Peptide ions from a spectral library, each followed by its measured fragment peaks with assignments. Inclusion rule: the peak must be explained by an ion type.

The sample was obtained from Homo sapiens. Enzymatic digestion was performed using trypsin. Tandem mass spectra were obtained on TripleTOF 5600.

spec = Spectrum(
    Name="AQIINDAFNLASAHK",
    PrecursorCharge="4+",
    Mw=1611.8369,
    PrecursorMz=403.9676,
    mz=[86.098,87.057,88.040,110.072,120.081,200.105,200.140,209.104,228.136,262.120,266.163,284.175,301.118,313.191,355.216,362.196,367.172,370.709,398.278,426.264,435.727,442.245,444.241,479.763,495.276,513.281,537.276,594.306,626.365,638.327,655.338,723.390,740.408,887.479],
    intensity=[25,10,7,16,69,100,22,11,11,33,14,25,8,67,11,9,11,16,8,14,11,58,49,12,11,79,17,9,52,11,28,10,33,11],
    ion=["immonium L/I","immonium N","immonium D","immonium H","immonium F","b2","int(IN-CO)","int(AH)","int(IN)","int(FN)","y2-H2O","y2","int(NDA)","b3","y3","y7-NH3 2+","int(ASAH)","y7 2+","a4","b4","y8-NH3 2+","y4","y8 2+","y9 2+","y5-H2O","y5","y10 2+","y11 2+","y6","b6-NH3","b6","y7-NH3","y7","y8"]
)
P(correct): 0.99

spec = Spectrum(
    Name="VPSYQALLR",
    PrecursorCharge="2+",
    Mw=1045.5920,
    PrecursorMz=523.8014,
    mz=[86.098,136.076,169.134,175.121,185.094,197.130,223.110,251.104,271.176,284.159,288.201,401.290,416.732,465.272,472.323,474.271,476.216,514.797,547.249,583.351,600.382,763.450,832.469,850.481,947.529],
    intensity=[3,4,6,6,8,8,4,1,2,3,2,3,2,3,16,63,2,2,3,4,23,37,4,100,24],
    ion=["immonium L/I","immonium Y","a2","y1","int(PS)","b2","int(SY-CO)","int(SY)","y2-NH3","b3","y2","y3","y7-H2O 2+","y8-H2O 2+","y4","y8 2+","int(PSYQ)","p-H2O 2+","int(PSYQA)","y5-NH3","y5","y6","y7-H2O","y7","y8"]
)
P(correct): 0.99